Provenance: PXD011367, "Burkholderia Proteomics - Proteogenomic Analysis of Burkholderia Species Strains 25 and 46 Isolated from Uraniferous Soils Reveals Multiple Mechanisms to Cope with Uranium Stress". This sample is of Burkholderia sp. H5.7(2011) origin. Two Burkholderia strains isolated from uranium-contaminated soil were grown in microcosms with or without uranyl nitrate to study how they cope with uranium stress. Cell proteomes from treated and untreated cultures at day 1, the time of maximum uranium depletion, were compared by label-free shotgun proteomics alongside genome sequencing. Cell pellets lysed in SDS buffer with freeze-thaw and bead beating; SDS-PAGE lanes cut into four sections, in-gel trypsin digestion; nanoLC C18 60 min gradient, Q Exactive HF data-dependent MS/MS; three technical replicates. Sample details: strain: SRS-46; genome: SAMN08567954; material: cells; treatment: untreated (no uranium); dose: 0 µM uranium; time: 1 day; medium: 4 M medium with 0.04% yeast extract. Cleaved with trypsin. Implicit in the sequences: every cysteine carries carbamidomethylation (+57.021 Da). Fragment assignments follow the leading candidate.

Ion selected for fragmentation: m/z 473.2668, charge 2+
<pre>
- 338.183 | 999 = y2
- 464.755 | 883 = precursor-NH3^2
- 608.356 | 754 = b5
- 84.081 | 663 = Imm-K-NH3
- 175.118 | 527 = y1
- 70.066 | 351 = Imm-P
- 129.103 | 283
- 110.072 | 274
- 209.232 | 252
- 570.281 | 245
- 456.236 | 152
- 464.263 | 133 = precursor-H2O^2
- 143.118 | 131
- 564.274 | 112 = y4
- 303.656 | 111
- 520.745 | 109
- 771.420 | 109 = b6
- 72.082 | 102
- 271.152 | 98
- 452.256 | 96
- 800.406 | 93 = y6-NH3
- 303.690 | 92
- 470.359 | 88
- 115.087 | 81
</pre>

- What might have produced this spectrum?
  KPRPEYR
Reliability: 85%

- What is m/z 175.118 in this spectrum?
  Ion: y1. m/z: 175.118. Corresponds to the last residue (R), charge 1+.

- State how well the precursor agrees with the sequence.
  theoretical_mz=473.2669; error=-0.2 ppm.

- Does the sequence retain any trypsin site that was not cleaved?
  No site was missed.